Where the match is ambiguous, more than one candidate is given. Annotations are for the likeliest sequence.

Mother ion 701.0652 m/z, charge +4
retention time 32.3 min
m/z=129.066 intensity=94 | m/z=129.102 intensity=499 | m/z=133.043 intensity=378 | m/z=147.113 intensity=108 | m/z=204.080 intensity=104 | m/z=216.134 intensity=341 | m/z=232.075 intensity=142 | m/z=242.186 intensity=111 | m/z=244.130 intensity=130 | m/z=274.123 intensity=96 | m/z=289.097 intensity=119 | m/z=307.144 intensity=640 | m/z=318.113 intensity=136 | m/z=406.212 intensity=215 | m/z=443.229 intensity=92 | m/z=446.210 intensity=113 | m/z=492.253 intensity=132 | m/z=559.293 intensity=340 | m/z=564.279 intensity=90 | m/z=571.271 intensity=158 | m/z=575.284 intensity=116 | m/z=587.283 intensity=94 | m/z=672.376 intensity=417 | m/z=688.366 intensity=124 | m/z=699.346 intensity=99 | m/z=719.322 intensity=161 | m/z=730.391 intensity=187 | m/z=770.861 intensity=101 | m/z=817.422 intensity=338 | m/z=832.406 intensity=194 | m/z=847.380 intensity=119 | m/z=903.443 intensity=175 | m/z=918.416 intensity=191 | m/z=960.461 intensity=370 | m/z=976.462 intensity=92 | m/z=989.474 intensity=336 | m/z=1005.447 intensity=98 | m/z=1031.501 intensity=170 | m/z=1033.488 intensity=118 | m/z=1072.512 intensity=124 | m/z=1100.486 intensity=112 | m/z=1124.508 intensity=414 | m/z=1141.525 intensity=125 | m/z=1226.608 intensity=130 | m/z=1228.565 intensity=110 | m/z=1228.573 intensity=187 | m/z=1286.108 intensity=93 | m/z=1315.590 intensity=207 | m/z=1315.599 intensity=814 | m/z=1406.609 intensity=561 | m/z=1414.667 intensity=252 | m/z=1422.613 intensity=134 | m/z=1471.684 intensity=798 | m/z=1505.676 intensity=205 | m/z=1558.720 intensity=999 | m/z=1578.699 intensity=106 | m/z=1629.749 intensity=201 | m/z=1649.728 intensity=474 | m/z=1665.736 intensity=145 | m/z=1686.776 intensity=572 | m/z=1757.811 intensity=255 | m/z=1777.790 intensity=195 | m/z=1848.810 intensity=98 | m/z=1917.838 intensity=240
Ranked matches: unassigned

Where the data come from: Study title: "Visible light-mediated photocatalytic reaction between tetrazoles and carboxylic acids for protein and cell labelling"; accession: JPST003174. The proteins had been digested by trypsin. Frag. method: HCD.